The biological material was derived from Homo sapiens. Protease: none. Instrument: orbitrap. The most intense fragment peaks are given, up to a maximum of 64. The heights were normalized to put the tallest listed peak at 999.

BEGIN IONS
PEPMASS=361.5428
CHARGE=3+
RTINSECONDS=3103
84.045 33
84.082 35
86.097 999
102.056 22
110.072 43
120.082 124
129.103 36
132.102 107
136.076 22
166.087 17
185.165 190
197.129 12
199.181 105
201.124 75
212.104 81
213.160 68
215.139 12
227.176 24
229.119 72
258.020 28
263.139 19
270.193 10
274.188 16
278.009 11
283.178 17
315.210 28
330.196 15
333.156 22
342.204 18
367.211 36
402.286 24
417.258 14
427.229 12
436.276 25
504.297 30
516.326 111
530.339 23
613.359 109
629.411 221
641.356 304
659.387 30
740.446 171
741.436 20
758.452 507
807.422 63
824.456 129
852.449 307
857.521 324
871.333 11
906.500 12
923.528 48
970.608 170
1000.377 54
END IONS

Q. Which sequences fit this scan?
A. RIFSHPNVL (0.99)

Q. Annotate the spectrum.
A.
mz,ion
86.10,imm. L/I
852.45,b7
641.36,b5
824.46,a7
120.08,imm. F
613.36,a5
132.10,y1
213.16,y2-H2O
110.07,imm. H
504.30,b4
417.26,b3
270.19,b2